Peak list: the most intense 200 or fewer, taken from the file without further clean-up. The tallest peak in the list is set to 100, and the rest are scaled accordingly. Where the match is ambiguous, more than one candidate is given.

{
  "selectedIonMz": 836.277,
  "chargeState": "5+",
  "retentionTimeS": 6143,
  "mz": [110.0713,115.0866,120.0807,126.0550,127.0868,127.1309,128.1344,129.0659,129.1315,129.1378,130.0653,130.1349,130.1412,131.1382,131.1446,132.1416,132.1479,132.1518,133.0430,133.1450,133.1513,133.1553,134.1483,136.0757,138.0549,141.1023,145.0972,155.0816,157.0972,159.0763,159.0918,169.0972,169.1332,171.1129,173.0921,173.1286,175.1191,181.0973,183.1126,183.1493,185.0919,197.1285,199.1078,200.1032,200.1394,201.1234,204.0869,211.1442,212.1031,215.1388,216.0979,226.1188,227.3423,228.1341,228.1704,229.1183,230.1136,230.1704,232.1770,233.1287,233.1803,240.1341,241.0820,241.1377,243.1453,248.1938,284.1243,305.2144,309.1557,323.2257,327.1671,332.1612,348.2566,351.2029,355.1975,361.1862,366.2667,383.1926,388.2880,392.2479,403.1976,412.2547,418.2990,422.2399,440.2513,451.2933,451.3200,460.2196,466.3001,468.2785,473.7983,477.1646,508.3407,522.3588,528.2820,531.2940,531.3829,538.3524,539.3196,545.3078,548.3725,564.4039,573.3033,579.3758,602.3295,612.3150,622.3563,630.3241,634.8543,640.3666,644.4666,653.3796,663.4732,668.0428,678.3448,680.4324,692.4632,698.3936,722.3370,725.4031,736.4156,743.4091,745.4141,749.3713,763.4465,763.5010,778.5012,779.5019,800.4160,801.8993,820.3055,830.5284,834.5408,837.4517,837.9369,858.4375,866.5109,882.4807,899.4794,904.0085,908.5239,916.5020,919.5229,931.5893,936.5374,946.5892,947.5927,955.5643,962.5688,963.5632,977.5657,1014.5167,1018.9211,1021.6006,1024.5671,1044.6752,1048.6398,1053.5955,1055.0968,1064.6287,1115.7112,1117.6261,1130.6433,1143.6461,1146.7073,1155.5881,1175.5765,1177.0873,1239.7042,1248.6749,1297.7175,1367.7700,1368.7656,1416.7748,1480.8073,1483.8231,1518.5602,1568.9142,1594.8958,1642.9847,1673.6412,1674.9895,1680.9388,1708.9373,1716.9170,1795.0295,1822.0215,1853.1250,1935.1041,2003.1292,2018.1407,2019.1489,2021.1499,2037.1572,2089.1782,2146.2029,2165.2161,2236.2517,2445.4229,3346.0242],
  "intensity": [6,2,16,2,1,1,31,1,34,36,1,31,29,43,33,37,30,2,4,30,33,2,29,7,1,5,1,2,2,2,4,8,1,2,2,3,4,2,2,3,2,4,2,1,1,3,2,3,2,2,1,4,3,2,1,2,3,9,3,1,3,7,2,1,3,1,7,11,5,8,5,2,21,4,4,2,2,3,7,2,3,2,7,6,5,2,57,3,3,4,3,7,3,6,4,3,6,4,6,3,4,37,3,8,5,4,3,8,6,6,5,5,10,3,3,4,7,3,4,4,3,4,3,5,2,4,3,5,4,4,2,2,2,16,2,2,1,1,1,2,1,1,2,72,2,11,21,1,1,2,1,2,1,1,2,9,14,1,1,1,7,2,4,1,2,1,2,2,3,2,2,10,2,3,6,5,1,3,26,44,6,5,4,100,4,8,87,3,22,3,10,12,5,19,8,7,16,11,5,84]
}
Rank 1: (tmtpro)-LLLADENGHVGGINLLTAGAMAGVPAASLVTPADVIK(tmtpro)
Confidence: high, 90%
Theoretical neutral mass: 4176.3477 Da
Cleavages seen: 14 of 36
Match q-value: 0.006
Protein: Electrogenic aspartate/glutamate antiporter SLC25A12, mitochondrial (Slc25a12, F1LX07)
Observed mass: 4176.349 Da
Stretches of unproven order: A4-D5, E6-G8, H9-G12, I13-A18, G19-A20, M21-L29, V30-T31, P32-A33
Identified fragments:
451.32  y1
564.40  y2
663.47  y3
778.50  y4
946.59  y6
473.80  y6^2
1146.71  y8
418.30  b1
531.38  b2
644.47  b3
830.53  b5
1130.64  b8
1480.81  b12
1053.60  b18^2
1117.63  b20^2
1568.91  y13-NH3
963.56  y17-H2O^2
2018.14  b17-NH3
2089.18  b18-NH3
110.07  immonium H
305.21  intact tag
127.13  tag reporter
128.13  tag reporter
129.13  tag reporter
129.14  tag reporter
130.13  tag reporter
130.14  tag reporter
131.14  tag reporter
131.14  tag reporter
132.14  tag reporter
132.15  tag reporter
132.15  tag reporter
133.15  tag reporter
133.15  tag reporter
133.16  tag reporter
134.15  tag reporter
2019.15  b17-NH3 iso1

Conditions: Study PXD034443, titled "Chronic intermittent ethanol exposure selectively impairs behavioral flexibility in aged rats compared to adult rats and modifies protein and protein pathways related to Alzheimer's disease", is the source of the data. Derived from Rattus norvegicus. The proteins underwent trypsin digestion. MS instrument: Q Exactive HF.